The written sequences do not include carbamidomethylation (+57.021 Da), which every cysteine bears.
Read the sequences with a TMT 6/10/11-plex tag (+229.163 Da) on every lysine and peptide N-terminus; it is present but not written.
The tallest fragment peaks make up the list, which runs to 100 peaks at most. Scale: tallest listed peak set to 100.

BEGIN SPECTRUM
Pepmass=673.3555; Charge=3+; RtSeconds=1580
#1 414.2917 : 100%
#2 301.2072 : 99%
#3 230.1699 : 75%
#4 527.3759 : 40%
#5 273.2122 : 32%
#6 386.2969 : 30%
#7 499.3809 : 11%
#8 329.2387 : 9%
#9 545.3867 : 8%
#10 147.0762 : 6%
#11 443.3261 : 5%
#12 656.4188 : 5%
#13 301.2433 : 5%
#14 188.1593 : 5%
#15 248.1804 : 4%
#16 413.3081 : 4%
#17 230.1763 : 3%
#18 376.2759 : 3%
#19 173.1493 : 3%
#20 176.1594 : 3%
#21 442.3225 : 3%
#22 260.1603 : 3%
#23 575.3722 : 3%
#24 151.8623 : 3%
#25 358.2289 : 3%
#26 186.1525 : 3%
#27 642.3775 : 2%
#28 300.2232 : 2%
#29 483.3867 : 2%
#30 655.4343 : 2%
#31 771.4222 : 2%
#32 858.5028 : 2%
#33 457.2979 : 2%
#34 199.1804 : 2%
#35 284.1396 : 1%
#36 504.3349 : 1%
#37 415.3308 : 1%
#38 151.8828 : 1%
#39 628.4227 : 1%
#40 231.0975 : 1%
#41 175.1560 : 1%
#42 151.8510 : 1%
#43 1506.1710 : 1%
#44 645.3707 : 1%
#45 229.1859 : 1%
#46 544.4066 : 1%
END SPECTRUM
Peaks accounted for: 230.1699 -> intact tag, 358.2289 -> b1, 376.2759 -> y1, 457.2979 -> b2, 504.3349 -> y2, 575.3722 -> y3, 642.3775 -> b4, 771.4222 -> b5, 858.5028 -> y5
Top hit: QVGQENQM[Oxidation]PWAQK
Confidence: 90%
Competing matches: none
PTMs: oxidation on M8; Formula: C82[13C]8H142N22[15N]2O26S; Calculated monoisotopic mass: 2017.0457 Da; Bond coverage: 8 of 12; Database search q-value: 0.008; Species: Rattus norvegicus; Precursor neutral mass: 2017.045 Da

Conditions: Sample: Rattus norvegicus. Sample conditions: material: whole brain. Digest: trypsin. Fragmentation was carried out by HCD, with Orbitrap Fusion as the instrument.